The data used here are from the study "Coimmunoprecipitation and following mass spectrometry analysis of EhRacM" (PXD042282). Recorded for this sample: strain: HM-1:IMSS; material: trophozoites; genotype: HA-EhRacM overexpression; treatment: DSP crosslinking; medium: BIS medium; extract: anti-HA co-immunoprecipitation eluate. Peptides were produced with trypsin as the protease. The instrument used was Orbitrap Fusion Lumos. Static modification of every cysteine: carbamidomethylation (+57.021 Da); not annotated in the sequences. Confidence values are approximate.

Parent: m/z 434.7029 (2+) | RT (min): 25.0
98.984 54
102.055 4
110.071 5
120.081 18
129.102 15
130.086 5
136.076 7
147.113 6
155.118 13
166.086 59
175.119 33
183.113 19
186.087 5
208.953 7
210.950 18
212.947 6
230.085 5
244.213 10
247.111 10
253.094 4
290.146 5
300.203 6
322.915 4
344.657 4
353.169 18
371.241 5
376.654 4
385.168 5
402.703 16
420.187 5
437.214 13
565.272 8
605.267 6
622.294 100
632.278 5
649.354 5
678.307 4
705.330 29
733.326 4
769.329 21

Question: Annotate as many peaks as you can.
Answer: 175.119 (y1) | 290.146 (y2) | 437.214 (y3) | 565.272 (y4) | 622.294 (y5) | 769.329 (y6) | 385.168 (y6++) | 247.111 (b2) | 420.187 (y3-NH3) | 605.267 (y5-NH3) | 705.330 (y6-CH4SO) | 353.169 (y6-CH4SO++) | 376.654 (y6-NH3++) | 183.113 (b2-CH4SO) | 402.703 (precursor-CH4SO++) | 120.081 (immonium F)

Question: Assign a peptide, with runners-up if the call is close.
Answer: VM[+15.9949]GQFDR, 99%

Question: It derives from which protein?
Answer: Proliferating-cell nucleolar antigen p120, putative (EHI_198880, C4LWT4), residues 353 to 359.

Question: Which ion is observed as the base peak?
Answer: That peak, m/z 622.294, is y5: the last 5 residues (GQFDR), charge 1+.

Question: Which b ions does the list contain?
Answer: b2.

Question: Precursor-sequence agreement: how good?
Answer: The error is +0.4 ppm relative to the theoretical m/z of 434.7027.